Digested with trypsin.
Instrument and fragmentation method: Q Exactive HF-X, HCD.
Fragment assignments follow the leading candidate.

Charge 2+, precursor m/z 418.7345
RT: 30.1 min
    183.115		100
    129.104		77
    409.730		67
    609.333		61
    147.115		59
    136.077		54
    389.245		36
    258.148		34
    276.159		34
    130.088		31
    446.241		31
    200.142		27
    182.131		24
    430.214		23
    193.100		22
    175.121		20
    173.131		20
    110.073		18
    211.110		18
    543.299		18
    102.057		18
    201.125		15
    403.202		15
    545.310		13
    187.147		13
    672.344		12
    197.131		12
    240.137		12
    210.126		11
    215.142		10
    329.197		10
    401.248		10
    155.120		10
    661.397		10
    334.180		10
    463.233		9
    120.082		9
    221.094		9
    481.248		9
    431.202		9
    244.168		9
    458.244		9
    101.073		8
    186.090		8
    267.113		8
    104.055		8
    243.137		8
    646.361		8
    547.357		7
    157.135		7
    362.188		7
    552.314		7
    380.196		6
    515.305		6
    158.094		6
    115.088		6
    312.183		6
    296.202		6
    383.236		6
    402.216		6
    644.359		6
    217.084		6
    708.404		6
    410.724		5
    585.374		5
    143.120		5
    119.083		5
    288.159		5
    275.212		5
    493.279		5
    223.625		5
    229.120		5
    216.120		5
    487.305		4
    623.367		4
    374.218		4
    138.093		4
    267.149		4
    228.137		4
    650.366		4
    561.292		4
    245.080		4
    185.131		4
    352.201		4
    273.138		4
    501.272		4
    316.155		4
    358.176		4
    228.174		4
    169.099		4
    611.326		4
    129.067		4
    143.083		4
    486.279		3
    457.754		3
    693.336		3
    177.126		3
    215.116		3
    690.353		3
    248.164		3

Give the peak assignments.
{"a(1)": 101.073, "immonium E": 102.057, "y(1)-H2O": 129.104, "y(1)-NH3": 130.088, "immonium Y": 136.077, "y(1)": 147.115, "a(2)": 200.142, "b(2)-H2O": 210.126, "b(2)-NH3": 211.110, "b(2)": 228.137, "y(2)-H2O": 258.148, "b(3)-H2O": 267.149, "y(2)": 276.159, "int GYI": 334.180, "y(3)": 389.245, "precursor-H2O++": 409.730, "b(4)-H2O": 430.214, "b(4)-NH3": 431.202, "b(5)-H2O": 543.299, "y(4)": 552.314, "y(5)": 609.333, "b(6)-H2O": 672.344, "b(6)": 690.353, "y(6)": 708.404}

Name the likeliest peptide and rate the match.
QVGYIEK (prob. 99%)

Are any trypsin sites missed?
The peptide contains none.

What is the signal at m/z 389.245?
The peak at m/z 389.245 comes from y(3), that is, the last 3 residues (IEK), charge 1+.